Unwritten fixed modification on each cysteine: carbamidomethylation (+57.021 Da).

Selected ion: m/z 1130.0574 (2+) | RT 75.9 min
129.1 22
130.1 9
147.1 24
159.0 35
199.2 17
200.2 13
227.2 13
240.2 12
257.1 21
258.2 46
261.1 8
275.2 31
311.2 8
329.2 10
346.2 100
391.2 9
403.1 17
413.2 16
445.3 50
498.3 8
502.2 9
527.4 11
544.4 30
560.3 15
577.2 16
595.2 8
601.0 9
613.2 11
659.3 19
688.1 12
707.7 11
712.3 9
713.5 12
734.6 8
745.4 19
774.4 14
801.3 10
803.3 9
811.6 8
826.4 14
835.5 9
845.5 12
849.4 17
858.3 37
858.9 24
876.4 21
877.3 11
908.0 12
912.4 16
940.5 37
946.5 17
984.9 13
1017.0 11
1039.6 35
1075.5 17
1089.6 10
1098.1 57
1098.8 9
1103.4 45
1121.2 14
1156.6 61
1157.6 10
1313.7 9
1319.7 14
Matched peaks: y1 147.1; y2 275.2; y3 346.2; y4 445.3; y5 544.4; y6 659.3; y7 774.4; y8 845.5; y9 946.5; y11 1156.6; y12 1319.7; y17^2 1017.0; b2 227.2; b3 413.2; b4 560.3; b6 803.3; b7 940.5; b8 1103.4; b9^2 601.0; b10 1313.7; b14^2 858.3; b15^2 908.0; y1-H2O 129.1; y2-NH3 258.2; y3-NH3 329.2; y5-NH3 527.4; b12-H2O^2 734.6; a2 199.2; a7 912.4; a8 1075.5; precursor-H2O^2 1121.2; imm W 159.0; y11+i 1157.6
Rank 1: LLWM(ox)QDHYPLTADDVVAQK, probability 99%
Calculated mass: 2258.1042 Da
Precursor error: -1.7 ppm
Explained intensity: 64%
Cleavages seen: 16 of 18
Residues whose order the peaks leave open: Q5-D6

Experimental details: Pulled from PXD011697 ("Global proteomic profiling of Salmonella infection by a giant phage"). The sample: organism: Salmonella enterica serovar Typhimurium; material: cells; medium: M9CA medium with glucose. Digest: trypsin. Note that the instrument was Orbitrap Fusion Lumos. Fragments were measured at unit resolution, so match them within 0.5 m/z.